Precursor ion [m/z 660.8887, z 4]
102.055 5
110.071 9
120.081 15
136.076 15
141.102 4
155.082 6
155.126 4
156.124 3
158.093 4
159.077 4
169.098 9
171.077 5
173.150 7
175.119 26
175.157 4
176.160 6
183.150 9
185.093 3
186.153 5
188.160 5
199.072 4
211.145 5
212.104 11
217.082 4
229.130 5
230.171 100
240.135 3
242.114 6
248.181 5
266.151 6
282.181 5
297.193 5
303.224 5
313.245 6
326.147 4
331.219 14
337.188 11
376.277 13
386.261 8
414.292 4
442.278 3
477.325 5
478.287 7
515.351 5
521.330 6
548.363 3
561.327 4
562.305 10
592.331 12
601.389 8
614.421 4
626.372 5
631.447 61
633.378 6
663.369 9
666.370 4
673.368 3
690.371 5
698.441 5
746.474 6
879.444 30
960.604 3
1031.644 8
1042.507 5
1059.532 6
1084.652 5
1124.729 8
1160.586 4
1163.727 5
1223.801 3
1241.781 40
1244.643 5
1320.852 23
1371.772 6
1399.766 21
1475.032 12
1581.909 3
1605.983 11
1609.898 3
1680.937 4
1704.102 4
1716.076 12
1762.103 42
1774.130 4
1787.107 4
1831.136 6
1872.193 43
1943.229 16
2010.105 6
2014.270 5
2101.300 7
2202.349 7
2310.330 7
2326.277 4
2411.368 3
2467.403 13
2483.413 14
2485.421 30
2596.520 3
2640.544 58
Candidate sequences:
  [TMT6plex]-TFNATDYK[TMT6plex]PIATIDVK[TMT6plex]R (confidence 99%)
Mods: a TMT 6/10/11-plex tag on the N-terminus, a TMT 6/10/11-plex tag on K8 and a TMT 6/10/11-plex tag on K16
Formula: C112[13C]12H201N26[15N]3O33
Theoretical neutral mass: 2639.5255 Da
Precursor error: +0.1 ppm
Intensity explained: 51%
Bonds covered: 12 of 16
Residues the ladder does not order: T5-D6, P9-I10, T12-I13, V15-K16
Peaks accounted for: 230.17 -> intact tag; 631.45 -> y3; 2640.54 -> parent; 1762.10 -> y11; 1241.78 -> y9; 879.44 -> b6; 175.12 -> y1; 1399.77 -> b8; 120.08 -> immonium F; 136.08 -> immonium Y; 331.22 -> b1; 592.33 -> b3; 663.37 -> b4; 1031.64 -> y7; 2310.33 -> y16; 478.29 -> b2; 2010.11 -> b14; 1371.77 -> a8; 746.47 -> y4; 303.22 -> a1; 282.18 -> int(PIA); 1042.51 -> b7; 515.35 -> y2-NH3; 1680.94 -> b11; 614.42 -> y3-NH3; 158.09 -> y1-NH3; 1609.90 -> b10; 1581.91 -> a10; 960.60 -> y6

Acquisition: The specimen is from Homo sapiens. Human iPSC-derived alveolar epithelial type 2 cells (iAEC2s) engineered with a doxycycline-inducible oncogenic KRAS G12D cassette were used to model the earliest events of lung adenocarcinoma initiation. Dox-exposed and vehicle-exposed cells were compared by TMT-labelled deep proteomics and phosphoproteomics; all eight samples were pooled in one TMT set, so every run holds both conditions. Sample conditions: strain: iPSC line with NKX2-1 GFP and SFTPC tdTomato reporters; material: iPSC-derived alveolar epithelial type 2 cells; genotype: doxycycline-inducible KRAS G12D in AAVS1; extract: whole proteome; tmt mix: doxycycline vs vehicle. The peptides result from digestion with trypsin. The mass spectrometer used for acquisition was Q Exactive HF-X. Multiply charged fragments may be listed at their singly charged m/z, since the data were charge-deconvoluted.